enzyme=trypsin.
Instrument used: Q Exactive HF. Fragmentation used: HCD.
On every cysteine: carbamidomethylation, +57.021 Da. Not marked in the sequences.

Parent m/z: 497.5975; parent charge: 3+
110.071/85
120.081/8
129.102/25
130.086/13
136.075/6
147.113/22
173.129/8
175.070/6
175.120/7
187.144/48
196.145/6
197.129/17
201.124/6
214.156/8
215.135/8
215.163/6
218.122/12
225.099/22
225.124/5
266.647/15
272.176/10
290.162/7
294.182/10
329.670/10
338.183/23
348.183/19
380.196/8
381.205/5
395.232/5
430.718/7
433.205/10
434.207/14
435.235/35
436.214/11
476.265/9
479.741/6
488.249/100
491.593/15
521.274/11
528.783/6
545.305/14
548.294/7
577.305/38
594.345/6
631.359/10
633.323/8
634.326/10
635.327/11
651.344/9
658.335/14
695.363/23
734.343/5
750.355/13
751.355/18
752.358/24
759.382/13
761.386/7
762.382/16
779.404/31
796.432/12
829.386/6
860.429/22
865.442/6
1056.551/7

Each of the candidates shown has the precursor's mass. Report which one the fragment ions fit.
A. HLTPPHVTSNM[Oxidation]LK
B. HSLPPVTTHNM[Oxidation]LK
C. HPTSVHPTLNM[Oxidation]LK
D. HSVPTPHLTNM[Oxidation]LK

B; HSLPPVTTHNM[Oxidation]LK. b and y ions matched in the spectrum: 2 for A, 17 for B, 2 for C and 4 for D.

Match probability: 0.99
Peak assignments:
  147.11 y(1)
  521.27 y(4)
  658.34 y(5)
  329.67 y(5) 2+
  759.38 y(6)
  380.20 y(6) 2+
  860.43 y(7)
  430.72 y(7) 2+
  1056.55 y(9)
  528.78 y(9) 2+
  577.31 y(10) 2+
  225.10 b(2)
  338.18 b(3)
  435.24 b(4)
  218.12 b(4) 2+
  266.65 b(5) 2+
  631.36 b(6)
  129.10 y(1)-H2O
  130.09 y(1)-NH3
  796.43 y(7)-CH4SO
  545.31 y(10)-CH4SO 2+
  476.27 parent-CH4SO 3+
  491.59 parent-H2O 3+
  294.18 internal PPV
  395.23 internal SLPP
  110.07 Imm-H